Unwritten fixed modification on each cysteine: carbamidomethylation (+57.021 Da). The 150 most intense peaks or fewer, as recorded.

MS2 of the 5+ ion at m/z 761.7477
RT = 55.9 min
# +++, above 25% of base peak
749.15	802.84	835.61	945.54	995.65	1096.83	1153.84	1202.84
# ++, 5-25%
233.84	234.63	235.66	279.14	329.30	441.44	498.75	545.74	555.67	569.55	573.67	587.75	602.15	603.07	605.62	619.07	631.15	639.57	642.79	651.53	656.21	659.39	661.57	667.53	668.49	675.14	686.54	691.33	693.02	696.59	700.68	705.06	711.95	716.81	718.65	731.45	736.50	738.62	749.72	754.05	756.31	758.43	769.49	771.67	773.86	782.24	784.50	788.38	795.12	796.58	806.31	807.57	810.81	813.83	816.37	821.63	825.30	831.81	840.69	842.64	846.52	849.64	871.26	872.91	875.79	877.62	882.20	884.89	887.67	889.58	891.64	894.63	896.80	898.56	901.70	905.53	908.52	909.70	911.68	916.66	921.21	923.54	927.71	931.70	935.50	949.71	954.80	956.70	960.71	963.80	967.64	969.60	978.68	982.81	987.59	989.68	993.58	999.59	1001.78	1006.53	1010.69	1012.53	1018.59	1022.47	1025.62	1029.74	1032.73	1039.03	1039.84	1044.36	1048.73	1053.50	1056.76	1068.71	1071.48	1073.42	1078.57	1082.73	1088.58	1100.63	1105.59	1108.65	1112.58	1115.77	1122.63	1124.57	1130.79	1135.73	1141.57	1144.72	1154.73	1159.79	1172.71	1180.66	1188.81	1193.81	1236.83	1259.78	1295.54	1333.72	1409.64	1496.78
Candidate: YNLTLEDYEPYPDDGMGYGDYPKLPNKSQHER
Assignment confidence: 0.99
Not ruled out: none
Monoisotopic mass: 3803.7050 Da
Precursor error: -0.7 ppm
Intensity explained: 23%
From protein: NADH dehydrogenase [ubiquinone] 1 beta subcomplex subunit 8, mitochondrial (NDUFB8, A0A6J0TEJ4)
Location: 57-88
Protein's organism: Pogona vitticeps
Peaks accounted for:
y8+	995.65
y21++	1202.84
y19++	1096.83
y12++	749.15
y11++	667.53
y15++	916.66
b7+	849.64
y9+	1108.65
y11+	1333.72
y17++	1010.69
b9+	1141.57
b9-NH3+	1124.57
y10+ or b21++	1236.83
y18++	1039.03
y7+	898.56
b8+	1012.53
p-H2O^5	758.43
b17++	987.59
y5+	656.21
y3+	441.44
y6+	784.50
y12+	1496.78

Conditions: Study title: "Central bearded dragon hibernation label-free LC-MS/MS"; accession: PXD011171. Derived from Pogona vitticeps. Peptides were generated by digestion with trypsin. Instrument: Orbitrap Fusion Lumos. Fragments were measured at unit resolution, so match them within 0.5 m/z.